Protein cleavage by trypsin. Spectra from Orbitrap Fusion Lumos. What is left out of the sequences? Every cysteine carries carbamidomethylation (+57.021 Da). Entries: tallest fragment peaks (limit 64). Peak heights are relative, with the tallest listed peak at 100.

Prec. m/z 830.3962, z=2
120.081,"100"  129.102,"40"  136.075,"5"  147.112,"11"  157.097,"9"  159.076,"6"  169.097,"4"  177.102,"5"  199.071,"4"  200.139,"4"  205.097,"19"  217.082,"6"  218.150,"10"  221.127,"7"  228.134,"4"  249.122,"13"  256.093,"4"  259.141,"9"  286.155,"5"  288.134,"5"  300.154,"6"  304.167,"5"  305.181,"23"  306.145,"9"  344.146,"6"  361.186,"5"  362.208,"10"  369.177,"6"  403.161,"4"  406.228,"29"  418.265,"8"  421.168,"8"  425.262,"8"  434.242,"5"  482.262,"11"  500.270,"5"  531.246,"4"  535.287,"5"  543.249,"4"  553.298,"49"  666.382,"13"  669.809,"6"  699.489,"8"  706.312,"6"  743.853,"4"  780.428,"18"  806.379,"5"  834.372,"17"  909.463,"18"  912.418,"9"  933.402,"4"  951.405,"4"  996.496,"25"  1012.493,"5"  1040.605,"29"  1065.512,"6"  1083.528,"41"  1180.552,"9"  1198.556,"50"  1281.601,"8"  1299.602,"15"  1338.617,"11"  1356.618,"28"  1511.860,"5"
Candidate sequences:
  GVFGTDSSENIFTSAK (prob. 99%)
Modified residues: none | Formula: C72H110N18O27 | Error: -0.6 ppm | Intensity explained: 77% | Stretches of unproven order: G1-V2
Marked peaks:
m/z 147.112: y1
m/z 218.150: y2
m/z 305.181: y3
m/z 406.228: y4
m/z 553.298: y5
m/z 666.382: y6
m/z 780.428: y7
m/z 909.463: y8
m/z 996.496: y9
m/z 1083.528: y10
m/z 1198.556: y11
m/z 1299.602: y12
m/z 1356.618: y13
m/z 157.097: b2
m/z 304.167: b3
m/z 361.186: b4
m/z 200.139: y2-H2O
m/z 535.287: y5-H2O
m/z 1065.512: y10-H2O
m/z 1180.552: y11-H2O
m/z 1281.601: y12-H2O
m/z 1338.617: y13-H2O
m/z 669.809: y13-H2O++
m/z 286.155: b3-H2O
m/z 129.102: a2
m/z 159.076: GT internal
m/z 177.102: FG-CO internal
m/z 199.071: TD-H2O internal
m/z 205.097: FG internal
m/z 217.082: TD internal
m/z 221.127: FT-CO internal
m/z 228.134: NI internal
m/z 249.122: FT internal
m/z 288.134: FGT-H2O internal
m/z 306.145: FGT internal
m/z 362.208: IFT internal
m/z 421.168: FGTD internal
m/z 120.081: F immonium